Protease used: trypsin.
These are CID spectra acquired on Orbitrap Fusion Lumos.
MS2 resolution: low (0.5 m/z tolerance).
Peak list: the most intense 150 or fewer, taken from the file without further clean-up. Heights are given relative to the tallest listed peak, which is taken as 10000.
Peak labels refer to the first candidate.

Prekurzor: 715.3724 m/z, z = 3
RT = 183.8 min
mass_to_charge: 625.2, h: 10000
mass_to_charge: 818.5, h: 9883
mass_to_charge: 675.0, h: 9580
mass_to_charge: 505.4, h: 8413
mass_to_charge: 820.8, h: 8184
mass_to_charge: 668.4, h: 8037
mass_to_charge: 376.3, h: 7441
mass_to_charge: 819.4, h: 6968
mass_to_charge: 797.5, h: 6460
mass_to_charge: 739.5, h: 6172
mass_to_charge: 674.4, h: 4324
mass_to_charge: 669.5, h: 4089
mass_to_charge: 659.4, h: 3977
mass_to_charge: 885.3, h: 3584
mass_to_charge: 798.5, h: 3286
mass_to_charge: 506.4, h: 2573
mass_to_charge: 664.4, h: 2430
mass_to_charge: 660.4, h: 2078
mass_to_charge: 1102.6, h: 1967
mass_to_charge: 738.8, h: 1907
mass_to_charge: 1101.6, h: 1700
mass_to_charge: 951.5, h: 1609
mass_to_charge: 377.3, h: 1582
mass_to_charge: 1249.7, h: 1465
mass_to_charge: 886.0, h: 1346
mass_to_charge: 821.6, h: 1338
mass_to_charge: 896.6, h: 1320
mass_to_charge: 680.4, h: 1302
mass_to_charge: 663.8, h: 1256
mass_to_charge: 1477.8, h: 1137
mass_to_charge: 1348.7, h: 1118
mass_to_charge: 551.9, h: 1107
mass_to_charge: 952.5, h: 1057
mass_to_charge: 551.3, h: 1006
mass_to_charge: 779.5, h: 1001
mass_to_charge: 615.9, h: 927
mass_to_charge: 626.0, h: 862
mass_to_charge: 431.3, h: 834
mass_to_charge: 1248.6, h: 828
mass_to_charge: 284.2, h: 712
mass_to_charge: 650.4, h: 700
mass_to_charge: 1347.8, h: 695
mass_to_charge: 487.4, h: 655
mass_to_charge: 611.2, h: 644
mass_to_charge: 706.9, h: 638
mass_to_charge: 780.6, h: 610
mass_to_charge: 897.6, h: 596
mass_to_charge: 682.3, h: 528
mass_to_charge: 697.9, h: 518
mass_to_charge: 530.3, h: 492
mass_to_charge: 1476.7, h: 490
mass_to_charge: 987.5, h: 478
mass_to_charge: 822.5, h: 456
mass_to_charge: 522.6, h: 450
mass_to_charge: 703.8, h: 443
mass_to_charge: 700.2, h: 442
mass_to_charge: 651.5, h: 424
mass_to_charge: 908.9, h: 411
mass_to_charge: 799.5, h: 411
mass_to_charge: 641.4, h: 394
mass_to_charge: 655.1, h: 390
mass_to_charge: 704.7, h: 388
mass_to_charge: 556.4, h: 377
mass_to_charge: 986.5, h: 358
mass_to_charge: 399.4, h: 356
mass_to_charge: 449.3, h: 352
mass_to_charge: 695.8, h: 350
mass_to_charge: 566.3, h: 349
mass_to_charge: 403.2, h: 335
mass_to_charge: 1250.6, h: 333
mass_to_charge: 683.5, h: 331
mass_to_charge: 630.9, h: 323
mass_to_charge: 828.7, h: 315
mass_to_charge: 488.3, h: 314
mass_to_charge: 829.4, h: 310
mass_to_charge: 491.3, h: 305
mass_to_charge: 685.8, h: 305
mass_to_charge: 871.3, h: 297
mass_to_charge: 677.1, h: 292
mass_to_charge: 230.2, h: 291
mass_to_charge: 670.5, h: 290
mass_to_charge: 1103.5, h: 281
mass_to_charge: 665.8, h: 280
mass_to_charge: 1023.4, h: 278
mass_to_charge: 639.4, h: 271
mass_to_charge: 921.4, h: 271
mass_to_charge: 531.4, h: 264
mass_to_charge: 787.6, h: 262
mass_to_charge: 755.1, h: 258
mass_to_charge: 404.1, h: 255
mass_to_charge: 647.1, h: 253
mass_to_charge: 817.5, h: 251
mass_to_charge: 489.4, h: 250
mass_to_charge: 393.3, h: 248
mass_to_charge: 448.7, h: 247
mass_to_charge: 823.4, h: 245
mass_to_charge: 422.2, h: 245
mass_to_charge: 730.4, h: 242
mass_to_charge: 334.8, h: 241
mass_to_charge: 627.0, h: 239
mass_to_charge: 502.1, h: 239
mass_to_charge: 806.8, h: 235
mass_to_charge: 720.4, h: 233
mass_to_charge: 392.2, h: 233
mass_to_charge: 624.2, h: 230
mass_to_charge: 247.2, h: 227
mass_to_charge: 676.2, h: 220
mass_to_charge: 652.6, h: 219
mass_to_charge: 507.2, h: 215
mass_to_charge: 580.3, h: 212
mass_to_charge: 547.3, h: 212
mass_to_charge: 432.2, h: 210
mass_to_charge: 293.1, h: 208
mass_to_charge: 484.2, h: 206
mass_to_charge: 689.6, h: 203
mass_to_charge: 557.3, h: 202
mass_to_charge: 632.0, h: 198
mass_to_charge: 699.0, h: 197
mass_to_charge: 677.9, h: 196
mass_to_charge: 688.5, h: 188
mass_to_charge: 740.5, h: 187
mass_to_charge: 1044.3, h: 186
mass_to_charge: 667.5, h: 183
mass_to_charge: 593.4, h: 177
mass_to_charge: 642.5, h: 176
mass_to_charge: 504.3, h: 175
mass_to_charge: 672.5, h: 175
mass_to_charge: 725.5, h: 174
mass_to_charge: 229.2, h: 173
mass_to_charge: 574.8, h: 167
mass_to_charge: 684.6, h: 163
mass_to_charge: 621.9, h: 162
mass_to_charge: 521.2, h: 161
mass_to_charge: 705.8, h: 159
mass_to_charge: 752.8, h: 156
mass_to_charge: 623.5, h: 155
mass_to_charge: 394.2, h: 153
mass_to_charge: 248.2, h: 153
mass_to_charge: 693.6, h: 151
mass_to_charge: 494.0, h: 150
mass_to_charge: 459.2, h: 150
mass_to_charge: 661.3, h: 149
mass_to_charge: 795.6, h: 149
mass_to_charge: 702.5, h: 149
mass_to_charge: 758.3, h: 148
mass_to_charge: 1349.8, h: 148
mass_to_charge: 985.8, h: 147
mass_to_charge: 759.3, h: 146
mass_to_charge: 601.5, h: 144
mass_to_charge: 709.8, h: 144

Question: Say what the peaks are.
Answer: y(1) 376.3, y(2) 505.4, y(3) 668.4, y(4) 797.5, y(5) 896.6, y(9) 2+ 663.8, b(1) 393.3, b(2) 556.4, b(4) 818.5, b(6) 986.5, b(7) 1101.6, b(7) 2+ 551.3, b(8) 1248.6, b(8) 2+ 625.2, b(9) 1347.8, b(9) 2+ 674.4, b(10) 1476.7, b(10) 2+ 738.8, b(11) 2+ 820.8, b(12) 2+ 885.3, y(2)-H2O 487.4, y(3)-H2O 650.4, y(4)-H2O 779.5, y(1) M+1 377.3, y(2) M+1 506.4, y(3) M+1 669.5, y(4)-H2O M+1 780.6, y(4) M+1 798.5

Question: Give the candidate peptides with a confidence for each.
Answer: [TMT6plex]-YYYVPADFVEYEK[TMT6plex]
Certainty: secure, 99%

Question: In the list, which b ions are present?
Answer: b1, b2, b4, b6, b7, b8, b9, b10, b11 and b12.